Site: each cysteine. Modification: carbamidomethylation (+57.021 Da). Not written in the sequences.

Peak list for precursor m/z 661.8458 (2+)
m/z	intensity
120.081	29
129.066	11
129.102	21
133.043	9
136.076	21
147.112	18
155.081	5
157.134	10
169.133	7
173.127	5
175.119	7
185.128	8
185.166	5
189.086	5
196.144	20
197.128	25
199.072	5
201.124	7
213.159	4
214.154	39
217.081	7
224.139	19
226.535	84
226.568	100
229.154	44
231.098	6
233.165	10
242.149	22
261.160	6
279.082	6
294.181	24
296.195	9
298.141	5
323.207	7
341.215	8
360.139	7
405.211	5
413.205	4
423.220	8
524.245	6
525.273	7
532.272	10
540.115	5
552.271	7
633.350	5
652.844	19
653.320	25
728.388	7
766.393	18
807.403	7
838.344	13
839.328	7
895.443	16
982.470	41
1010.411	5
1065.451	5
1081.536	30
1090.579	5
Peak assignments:
| m/z | ion |
|---|---|
| 982.470 | y8 |
| 214.154 | a2 |
| 1081.536 | y9 |
| 120.081 | imm. F |
| 653.320 | y5 |
| 294.181 | y2 |
| 242.149 | b2 |
| 129.102 | y1-H2O |
| 224.139 | b2-H2O |
| 652.844 | precursor-H2O++ |
| 147.112 | y1 |
| 766.393 | y6 |
| 895.443 | y7 |
| 532.272 | y9-H2O++ |
| 423.220 | y3 |
| 341.215 | b3 |
| 360.139 | TEE internal |
| 323.207 | b3-H2O |
| 552.271 | y4 |
| 405.211 | y3-H2O |
Best hit: QLVSELTEEFK
Confidence in the match: secure
Mods: none
Molecular formula: C59H95N13O21
Mass error: +0.4 ppm
Explained intensity: 42%
Cleavages seen: 9 of 10
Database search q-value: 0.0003
Protein: Large ribosomal subunit protein uL10 (rplJ, A0ABX5QU46)
Location: 9-19
Organism: Fervidobacterium changbaicum
Termini: one end was not made by the enzyme
Residues the ladder does not order: Q1-L2

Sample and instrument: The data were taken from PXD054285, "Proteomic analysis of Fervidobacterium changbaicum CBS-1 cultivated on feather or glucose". The sample was obtained from Fervidobacterium changbaicum. Experimental condition: strain: CBS-1; genome: CP026721. The proteins were cleaved with trypsin. Tandem mass spectra were obtained on Orbitrap Exploris 480.